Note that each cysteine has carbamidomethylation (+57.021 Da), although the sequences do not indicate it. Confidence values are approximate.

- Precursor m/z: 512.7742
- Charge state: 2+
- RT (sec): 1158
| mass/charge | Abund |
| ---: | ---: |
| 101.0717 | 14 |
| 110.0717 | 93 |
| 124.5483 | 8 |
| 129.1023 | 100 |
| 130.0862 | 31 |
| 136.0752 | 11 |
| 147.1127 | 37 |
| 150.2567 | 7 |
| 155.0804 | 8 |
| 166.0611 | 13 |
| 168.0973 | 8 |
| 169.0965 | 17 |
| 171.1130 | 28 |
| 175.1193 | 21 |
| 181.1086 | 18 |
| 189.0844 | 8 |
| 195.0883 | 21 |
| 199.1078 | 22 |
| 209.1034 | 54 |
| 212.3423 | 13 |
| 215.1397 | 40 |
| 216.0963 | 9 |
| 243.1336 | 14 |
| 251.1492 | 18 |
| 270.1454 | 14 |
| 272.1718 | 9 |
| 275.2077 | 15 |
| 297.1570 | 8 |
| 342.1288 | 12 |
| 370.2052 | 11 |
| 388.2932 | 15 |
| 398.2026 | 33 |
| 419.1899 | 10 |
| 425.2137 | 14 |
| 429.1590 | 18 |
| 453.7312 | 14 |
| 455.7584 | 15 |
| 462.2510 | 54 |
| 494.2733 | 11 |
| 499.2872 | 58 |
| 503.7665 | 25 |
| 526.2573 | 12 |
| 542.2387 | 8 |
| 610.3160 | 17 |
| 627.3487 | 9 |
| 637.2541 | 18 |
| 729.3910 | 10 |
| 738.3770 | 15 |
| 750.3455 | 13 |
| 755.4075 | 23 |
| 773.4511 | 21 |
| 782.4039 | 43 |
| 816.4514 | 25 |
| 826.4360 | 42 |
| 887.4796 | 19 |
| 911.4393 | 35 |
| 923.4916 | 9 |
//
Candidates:
* TPAQQPGPTK [probable, 90%]
Modified residues: none | Calculated mass: 1023.5349 Da | Matched intensity: 46% | Bond coverage: 6 of 9 | Residues whose order the peaks leave open: P6-T9
Fragment ions: y(1)-H2O = 129.1023 | y(5) = 499.2872 | y(9)++ = 462.2510 | y(8) = 826.4360 | y(1) = 147.1127 | b(4) = 398.2026 | y(1)-NH3 = 130.0862 | a(2) = 171.1130 | p-H2O++ = 503.7665 | y(7) = 755.4075 | b(2) = 199.1078 | y(6)-NH3 = 610.3160 | y(7)-NH3 = 738.3770 | internal PAQQ = 425.2137 | b(3) = 270.1454 | imm. Q = 101.0717 | y(9)-NH3++ = 453.7312 | b(5) = 526.2573 | a(4) = 370.2052 | y(6) = 627.3487 | y(9) = 923.4916 | internal PAQ = 297.1570
Likely interfering peptide: HASPEDIKK (2+, m/z 512.77): b(2) = 209.1034 | y(2) = 275.2077 | y(3) = 388.2932 | b(6) = 637.2541 | b(7) = 750.3455 | y(7) = 816.4514 | y(8) = 887.4796

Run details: The sample under study is from Mus musculus. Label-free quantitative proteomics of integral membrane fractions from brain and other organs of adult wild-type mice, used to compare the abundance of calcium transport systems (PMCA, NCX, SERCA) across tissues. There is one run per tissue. Experimental condition: genotype: wild type; material: forebrain; extract: integral membrane fraction (carbonate-extracted); time: adult. The protein sample was treated with trypsin for digestion.